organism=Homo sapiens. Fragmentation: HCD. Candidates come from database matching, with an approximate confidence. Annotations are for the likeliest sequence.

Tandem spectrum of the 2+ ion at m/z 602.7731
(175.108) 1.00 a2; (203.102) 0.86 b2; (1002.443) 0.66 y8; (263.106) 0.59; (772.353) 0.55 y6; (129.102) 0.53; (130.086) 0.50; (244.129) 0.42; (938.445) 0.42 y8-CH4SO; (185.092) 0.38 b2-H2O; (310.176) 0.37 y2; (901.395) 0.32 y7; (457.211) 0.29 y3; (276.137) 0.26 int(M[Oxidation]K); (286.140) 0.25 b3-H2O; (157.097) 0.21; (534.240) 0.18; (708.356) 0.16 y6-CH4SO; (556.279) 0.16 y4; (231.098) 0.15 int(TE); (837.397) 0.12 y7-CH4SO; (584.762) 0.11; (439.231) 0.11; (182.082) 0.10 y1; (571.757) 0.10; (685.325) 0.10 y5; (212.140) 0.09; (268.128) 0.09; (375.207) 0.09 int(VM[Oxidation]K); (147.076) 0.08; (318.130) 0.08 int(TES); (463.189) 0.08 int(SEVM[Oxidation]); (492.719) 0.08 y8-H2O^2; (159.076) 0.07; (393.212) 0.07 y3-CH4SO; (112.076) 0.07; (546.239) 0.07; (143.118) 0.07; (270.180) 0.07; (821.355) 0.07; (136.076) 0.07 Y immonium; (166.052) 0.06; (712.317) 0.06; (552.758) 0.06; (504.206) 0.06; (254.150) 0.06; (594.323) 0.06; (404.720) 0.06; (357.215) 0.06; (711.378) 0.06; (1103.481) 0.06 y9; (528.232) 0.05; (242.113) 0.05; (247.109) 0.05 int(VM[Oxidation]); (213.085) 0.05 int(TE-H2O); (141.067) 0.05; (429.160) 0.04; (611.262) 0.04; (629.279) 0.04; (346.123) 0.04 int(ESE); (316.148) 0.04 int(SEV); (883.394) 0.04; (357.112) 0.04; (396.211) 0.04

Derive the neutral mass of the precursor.
1203.532 Da; that is (m/z − 1.00728) times 2.

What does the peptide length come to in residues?
It has 10 residues.

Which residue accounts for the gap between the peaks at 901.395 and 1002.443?
Spacing 101.048 -> threonine (T), residue mass 101.048.

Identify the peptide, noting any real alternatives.
TTTESEVM[Oxidation]KY
Est. probability: 99%
Lower-ranked matches: nothing close

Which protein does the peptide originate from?
C-1-tetrahydrofolate synthase, cytoplasmic (MTHFD1, P11586), residues 75 to 84.

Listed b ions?
b2.

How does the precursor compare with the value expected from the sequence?
The expected m/z is 602.7737, making the error -1.1 ppm.

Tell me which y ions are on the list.
y1, y2, y3, y4, y5, y6, y7, y8 and y9.